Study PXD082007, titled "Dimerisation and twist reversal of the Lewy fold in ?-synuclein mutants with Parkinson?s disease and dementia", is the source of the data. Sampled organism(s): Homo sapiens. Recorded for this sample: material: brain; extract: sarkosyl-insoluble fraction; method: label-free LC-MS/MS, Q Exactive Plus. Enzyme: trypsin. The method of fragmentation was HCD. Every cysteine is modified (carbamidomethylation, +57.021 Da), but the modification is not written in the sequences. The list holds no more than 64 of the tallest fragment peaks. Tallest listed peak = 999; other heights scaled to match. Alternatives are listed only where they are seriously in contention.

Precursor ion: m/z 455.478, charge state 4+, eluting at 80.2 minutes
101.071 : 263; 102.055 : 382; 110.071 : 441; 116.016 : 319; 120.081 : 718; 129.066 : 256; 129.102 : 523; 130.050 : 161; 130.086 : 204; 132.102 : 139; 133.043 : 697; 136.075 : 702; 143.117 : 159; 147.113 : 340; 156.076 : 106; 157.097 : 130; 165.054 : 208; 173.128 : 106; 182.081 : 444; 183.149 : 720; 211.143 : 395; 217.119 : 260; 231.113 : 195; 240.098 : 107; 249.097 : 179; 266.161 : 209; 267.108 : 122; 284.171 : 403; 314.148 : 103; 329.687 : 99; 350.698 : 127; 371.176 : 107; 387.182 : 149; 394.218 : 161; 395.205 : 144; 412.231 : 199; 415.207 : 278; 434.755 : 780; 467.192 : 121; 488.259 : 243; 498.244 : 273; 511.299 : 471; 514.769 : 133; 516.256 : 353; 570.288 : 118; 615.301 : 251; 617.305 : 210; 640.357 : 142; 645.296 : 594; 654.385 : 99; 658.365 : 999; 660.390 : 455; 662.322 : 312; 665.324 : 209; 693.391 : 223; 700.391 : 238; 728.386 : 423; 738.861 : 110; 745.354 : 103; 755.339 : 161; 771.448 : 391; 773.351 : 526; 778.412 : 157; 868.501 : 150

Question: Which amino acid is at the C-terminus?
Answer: K, lysine.

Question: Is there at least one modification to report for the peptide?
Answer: No, none.

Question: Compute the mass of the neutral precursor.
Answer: 1817.883 Da; that is (m/z − 1.00728) times 4.

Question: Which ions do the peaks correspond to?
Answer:
101.071: imm. Q
102.055: a1
110.071: imm. H
120.081: imm. F
129.102: y1-H2O
130.086: y1-NH3
133.043: imm. C(cam)
147.113: y1
183.149: internal-PL-CO
211.143: internal-PL
266.161: y2-H2O
284.171: y2
329.687: y5²⁺
371.176: internal-CPL
387.182: b6-H2O²⁺
394.218: y3-H2O
395.205: y3-NH3
412.231: y3
415.207: b3-H2O
434.755: y7²⁺
467.192: b7-H2O²⁺
511.299: y4
514.769: y8²⁺
516.256: b4-H2O
570.288: y9-NH3²⁺
645.296: b5-H2O
658.365: y5
771.448: y6
773.351: b6-H2O
868.501: y7

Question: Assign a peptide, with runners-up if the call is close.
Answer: EFRTEQCPLFVQHK, probability 99%